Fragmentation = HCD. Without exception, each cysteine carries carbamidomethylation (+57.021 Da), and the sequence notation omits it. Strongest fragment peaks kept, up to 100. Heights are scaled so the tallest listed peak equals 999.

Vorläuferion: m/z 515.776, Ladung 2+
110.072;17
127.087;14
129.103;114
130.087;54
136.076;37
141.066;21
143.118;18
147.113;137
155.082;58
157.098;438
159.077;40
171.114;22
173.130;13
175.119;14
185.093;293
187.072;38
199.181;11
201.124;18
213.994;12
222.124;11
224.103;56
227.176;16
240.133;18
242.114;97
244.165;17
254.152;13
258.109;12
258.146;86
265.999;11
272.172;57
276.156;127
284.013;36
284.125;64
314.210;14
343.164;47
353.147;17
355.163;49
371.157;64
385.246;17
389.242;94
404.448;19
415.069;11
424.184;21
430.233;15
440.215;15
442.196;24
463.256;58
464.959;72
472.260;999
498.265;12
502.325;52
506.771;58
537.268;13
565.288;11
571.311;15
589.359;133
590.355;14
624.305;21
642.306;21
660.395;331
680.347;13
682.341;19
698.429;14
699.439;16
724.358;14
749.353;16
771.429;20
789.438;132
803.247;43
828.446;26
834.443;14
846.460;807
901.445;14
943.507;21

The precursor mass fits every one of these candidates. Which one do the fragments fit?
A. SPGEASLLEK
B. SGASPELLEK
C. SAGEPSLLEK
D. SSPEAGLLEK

A, namely SPGEASLLEK. Counting the matched b and y ions gives 15 for A, 7 for B, 10 for C and 7 for D.

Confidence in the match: confident
Explained peaks: 472.260 y9++ | 846.460 y8 | 157.098 a2 | 660.395 y6 | 185.093 b2 | 147.113 y1 | 589.359 y5 | 789.438 y7 | 276.156 y2 | 129.103 y1-H2O | 242.114 b3 | 389.242 y3 | 258.146 y2-H2O | 284.125 int. PGE | 371.157 b4 | 155.082 int. PG | 506.771 precursor-H2O++ | 463.256 y9-H2O++ | 224.103 b3-H2O | 130.087 y1-NH3 | 502.325 y4 | 355.163 int. PGEA | 343.164 a4 | 159.077 int. AS | 187.072 int. GE | 828.446 y8-H2O | 442.196 b5 | 642.306 b7 | 141.066 int. AS-H2O | 943.507 y9 | 624.305 b7-H2O | 424.184 b5-H2O | 771.429 y7-H2O | 201.124 int. SL | 385.246 int. ASLL | 353.147 b4-H2O | 227.176 int. LL | 127.087 int. PG-CO | 314.210 int. SLL | 173.130 int. SL-CO | 258.109 int. GEA | 199.181 int. LL-CO